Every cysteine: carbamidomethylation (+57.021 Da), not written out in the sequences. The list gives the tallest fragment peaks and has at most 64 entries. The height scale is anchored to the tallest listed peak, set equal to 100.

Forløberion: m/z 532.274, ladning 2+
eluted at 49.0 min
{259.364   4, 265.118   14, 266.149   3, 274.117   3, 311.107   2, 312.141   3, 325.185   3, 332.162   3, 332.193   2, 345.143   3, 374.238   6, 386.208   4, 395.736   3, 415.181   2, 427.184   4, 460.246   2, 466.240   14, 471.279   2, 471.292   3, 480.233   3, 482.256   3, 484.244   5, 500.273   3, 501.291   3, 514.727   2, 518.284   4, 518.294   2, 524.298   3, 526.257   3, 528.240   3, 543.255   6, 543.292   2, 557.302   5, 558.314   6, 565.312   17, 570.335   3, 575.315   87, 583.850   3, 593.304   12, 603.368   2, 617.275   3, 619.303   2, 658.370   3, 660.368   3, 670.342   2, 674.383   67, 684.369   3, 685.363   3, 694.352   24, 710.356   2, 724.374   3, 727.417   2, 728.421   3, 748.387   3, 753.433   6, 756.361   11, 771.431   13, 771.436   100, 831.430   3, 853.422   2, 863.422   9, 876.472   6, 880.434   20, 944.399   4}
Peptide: EYPVGTEIR
Estimated confidence: 98%
Could also be: none in contention
Chemical formula: C47H74N12O16; Calculated monoisotopic mass: 1062.5346 Da; Matched intensity: 53%; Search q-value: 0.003; Source protein: Low affinity heme transporter str3 (str3, Q92341); Location: 556-564; Residues the ladder does not order: E1-Y2, T6-R9
What each peak is:
- 265.12: a2
- 484.24: internal-PVGTE
- 500.27: y4-H2O
- 518.29: y4
- 528.24: b5-H2O
- 557.30: y5-H2O
- 575.32: y5
- 674.38: y6
- 753.43: y7-H2O
- 771.44: y7
Probably co-isolated: GQWEVQYR [z=2] - y3 466.24, y4 565.31, y5 694.35, y6 880.43

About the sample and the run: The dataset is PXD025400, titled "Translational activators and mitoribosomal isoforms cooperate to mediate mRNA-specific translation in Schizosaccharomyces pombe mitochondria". Organism: Schizosaccharomyces pombe 927. The sample: material: mitochondria; extract: anti-cMyc immunoprecipitate. Protease used: trypsin. Instrument for these spectra: timsTOF Pro.